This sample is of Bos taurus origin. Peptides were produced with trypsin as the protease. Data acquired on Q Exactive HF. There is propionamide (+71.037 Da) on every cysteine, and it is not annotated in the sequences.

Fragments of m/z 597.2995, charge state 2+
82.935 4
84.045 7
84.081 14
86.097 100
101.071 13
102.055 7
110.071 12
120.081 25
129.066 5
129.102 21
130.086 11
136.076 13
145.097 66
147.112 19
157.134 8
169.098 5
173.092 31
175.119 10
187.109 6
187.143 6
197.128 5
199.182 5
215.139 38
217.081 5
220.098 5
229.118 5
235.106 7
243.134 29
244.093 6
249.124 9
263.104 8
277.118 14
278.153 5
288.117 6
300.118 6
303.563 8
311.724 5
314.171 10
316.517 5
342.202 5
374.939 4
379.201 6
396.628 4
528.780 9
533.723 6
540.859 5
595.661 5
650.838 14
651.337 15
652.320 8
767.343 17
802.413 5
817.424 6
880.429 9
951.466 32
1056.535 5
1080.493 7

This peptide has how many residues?
The peptide has 9 residues.

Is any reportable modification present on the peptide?
No.

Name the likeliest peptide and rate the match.
LEALDQWYR
Est. probability: 0.99

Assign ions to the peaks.
imm(E-H2O) (84.05), imm(L/I) (86.10), imm(Q) (101.07), imm(E) (102.06), imm(Y) (136.08), y1 (175.12), a2 (215.14), b2 (243.13), b3 (314.17), y4 (652.32), y5 (767.34), y6 (880.43), y7 (951.47)